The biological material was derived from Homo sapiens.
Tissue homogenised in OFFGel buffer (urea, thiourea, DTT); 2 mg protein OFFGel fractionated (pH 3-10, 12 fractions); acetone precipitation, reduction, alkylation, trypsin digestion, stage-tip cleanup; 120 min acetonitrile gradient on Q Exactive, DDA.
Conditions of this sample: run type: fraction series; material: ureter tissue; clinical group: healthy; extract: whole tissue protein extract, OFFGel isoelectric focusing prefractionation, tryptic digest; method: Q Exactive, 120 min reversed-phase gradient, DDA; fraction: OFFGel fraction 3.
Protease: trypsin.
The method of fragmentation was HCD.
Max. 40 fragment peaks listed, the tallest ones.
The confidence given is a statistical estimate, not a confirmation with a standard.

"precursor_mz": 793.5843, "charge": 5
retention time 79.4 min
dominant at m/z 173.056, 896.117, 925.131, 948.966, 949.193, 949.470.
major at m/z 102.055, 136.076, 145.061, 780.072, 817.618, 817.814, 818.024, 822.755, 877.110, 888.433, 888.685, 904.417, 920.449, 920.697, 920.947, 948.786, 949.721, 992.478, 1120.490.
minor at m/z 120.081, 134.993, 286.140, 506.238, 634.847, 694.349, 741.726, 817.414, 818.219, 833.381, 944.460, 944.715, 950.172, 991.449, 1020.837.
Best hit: (carb)-ELEDRFASEASGYQDNIARLEEEIRHLKDEMAR, highly likely
Mods: carbamylation on the N-terminus
Molecular formula: C166H263N51O60S
Precursor mass error: +0.9 ppm
Cleavages seen: 14 of 32
Observed mass: 3962.885 Da
Order taken from the database: E3-F6, N16-E23, I24-D29, E30-R33
Peak assignments: {"102.06": "immonium E", "120.08": "immonium F", "136.08": "immonium Y", "145.06": "a1", "173.06": "b1", "286.14": "b2", "506.24": "y4", "634.85": "y10 2+", "741.73": "y18 3+", "780.07": "y19 3+", "822.76": "y20 3+", "833.38": "b6", "877.11": "y21 3+", "896.12": "y22 3+", "904.42": "b7", "925.13": "y23 3+", "991.45": "b8", "1020.84": "y26 3+", "1120.49": "b9"}